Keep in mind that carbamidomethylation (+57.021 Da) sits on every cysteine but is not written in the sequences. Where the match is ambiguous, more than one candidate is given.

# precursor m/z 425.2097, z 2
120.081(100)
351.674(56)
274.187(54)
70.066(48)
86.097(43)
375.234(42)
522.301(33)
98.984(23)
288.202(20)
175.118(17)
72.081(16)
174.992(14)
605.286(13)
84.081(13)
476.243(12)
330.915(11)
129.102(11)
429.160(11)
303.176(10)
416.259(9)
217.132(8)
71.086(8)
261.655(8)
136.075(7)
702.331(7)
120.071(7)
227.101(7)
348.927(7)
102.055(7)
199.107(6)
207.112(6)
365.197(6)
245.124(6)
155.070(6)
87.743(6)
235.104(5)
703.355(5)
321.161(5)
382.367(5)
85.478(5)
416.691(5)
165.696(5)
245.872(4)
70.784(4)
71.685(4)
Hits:
  FPESDVR [confident, 99%]
Elemental formula: C37H56N10O13
Explained intensity: 53%
Taxon: Bacillus atrophaeus
Neutral mass: 848.405 Da
Peak labels: 70.07 immonium P, 72.08 immonium V, 102.06 immonium E, 120.08 immonium F, 175.12 y1, 199.11 internal-PE-CO, 217.13 a2, 227.10 internal-PE, 245.12 b2, 274.19 y2, 351.67 y6^2, 416.69 precursor-NH3^2, 429.16 internal-PESD, 476.24 y4, 605.29 y5, 702.33 y6

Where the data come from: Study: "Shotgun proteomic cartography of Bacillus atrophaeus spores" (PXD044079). The sample originates from Bacillus atrophaeus ATCC 9372. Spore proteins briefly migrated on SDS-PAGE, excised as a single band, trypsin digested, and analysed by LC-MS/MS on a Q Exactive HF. Digestion enzyme: trypsin. The measurements were made on Q Exactive HF.